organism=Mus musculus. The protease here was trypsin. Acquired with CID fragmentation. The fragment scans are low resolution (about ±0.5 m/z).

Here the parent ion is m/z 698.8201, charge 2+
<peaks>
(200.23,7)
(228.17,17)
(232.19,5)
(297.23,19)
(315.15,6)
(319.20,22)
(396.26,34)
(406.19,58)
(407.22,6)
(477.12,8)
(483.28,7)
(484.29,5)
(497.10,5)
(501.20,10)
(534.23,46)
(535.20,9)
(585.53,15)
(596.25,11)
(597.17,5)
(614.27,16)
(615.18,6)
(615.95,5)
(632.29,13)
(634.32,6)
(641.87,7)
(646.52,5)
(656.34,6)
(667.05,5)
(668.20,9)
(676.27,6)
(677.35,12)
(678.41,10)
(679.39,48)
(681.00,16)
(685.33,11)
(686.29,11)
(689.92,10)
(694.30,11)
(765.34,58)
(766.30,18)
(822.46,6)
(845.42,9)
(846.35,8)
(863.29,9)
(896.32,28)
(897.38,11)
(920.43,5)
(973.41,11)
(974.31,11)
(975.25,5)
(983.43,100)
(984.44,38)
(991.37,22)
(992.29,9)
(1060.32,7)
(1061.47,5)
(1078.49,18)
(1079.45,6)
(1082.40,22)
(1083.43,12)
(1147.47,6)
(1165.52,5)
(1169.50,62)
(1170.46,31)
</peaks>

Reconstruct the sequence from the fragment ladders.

A precursor at m/z 698.8201 with charge 2+ means a neutral mass of 1395.626 Da.

y ladder (C-terminus first), start = water + proton (19.018):
y2 232.19: +213.17 = a mass that would fit G + R, or N + V
y3 319.20: +87.01 = S
y4 406.19: +86.99 = S
y5 477.12: +70.93 = A
y6 534.23: +57.11 = G
y7 694.30: +160.07 = C(+57.02)
y8 765.34: +71.04 = A
y9 896.32: +130.98 = M
y10 983.43: +87.11 = S
y11 1082.40: +98.97 = V
y12 1169.50: +87.10 = S
Remaining mass between the last y ion and MH+: 227.13 = a mass that would fit A + R, or K/Q + V, or L/I + N

b ions, from the N-terminus, starting at a proton (1.007):
b2 228.17: +227.16 = a mass that would fit A + R, or K/Q + V, or L/I + N
b3 315.15: +86.98 = S
b? 501.20: +186.05 = a mass that would fit W, or A + D, or E + G, or S + V
b? 632.29: +131.09 = M
b? 863.29: +231.00 = a mass that would fit A + C(+57.02)
b? 920.43: +57.14 = G
b? 991.37: +70.94 = A
b? 1078.49: +87.12 = S
b? 1165.52: +87.03 = S
Mass difference, last b ion to MH+ minus H2O: 213.10 = a mass that would fit G + R, or N + V

Reading, N- to C-terminus: [227.16]SVSMAC(+57.02)GASS[213.17] (unresolved stretches are given as masses).

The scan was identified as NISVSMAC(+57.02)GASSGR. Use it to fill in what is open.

227.16 = NI (calculated 227.127)
213.17 = GR (calculated 213.123)
Calculated mass 1395.623 Da; observed 1395.626 Da.

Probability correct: 99%
Fragment ions:
983.43	y10
1169.50	y12
406.19	y4
765.34	y8
534.23	y6
984.44	y10 M+1
396.26	b4-18
1170.46	y12 M+1
896.32	y9
1082.40	y11
319.20	y3
991.37	b10
297.23	b3-18
766.30	y8 M+1
1078.49	b11
228.17	b2
614.27	b6-18
585.53	y12(2+)
632.29	b6
677.35	y7-17
1083.43	y11 M+1
686.29	b7-17
974.31	b10-17
973.41	b10-18
694.30	y7
685.33	b7-18
897.38	y9 M+1
501.20	b5
689.92	precursor-18(2+)
863.29	b8
992.29	b10 M+1
535.20	y6 M+1
845.42	b8-18
477.12	y5
483.28	b5-18
200.23	a2
641.87	y13(2+)
1060.32	b11-18
1147.47	b12-18
407.22	y4 M+1
676.27	y7-18
315.15	b3
1079.45	b11 M+1
232.19	y2
975.25	b10-17 M+1
1165.52	b12
920.43	b9